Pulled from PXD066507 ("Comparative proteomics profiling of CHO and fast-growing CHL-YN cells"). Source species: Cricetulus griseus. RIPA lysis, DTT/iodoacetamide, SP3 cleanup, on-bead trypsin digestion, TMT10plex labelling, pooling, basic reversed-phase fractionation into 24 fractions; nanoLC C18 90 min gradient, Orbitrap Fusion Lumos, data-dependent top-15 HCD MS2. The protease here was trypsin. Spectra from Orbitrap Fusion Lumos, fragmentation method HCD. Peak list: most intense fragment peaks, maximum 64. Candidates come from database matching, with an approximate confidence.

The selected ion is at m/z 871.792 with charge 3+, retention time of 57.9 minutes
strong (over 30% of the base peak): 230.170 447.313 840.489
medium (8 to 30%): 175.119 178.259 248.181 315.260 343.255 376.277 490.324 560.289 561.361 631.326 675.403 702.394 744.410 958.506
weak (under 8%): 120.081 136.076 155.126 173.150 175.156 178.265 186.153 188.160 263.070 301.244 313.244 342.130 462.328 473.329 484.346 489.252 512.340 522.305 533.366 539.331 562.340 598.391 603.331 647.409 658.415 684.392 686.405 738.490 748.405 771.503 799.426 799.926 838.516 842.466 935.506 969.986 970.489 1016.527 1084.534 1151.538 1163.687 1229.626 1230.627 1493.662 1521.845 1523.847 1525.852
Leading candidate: [TMT6plex]-IFANPEDC[Carbamidomethyl]AGFGK[TMT6plex]GEN[Deamidated]AK[TMT6plex] (prob. 0.99)
Calculated mass: 2612.3513 Da
Share of listed intensity explained: 51%
Neutral mass: 2612.354 Da
Identified fragments:
120.08 → Imm-F
230.17 → tag ion
315.26 → a1
342.13 → int(PED)
343.26 → b1
376.28 → y1
447.31 → y2
462.33 → a2
490.32 → b2
533.37 → a3
561.36 → b3
562.34 → y3
647.41 → a4
675.40 → b4
748.41 → y5
799.43 → y11^2
799.93 → y11^2 M+1
969.99 → y14^2
970.49 → y14^2 M+1
1016.53 → b7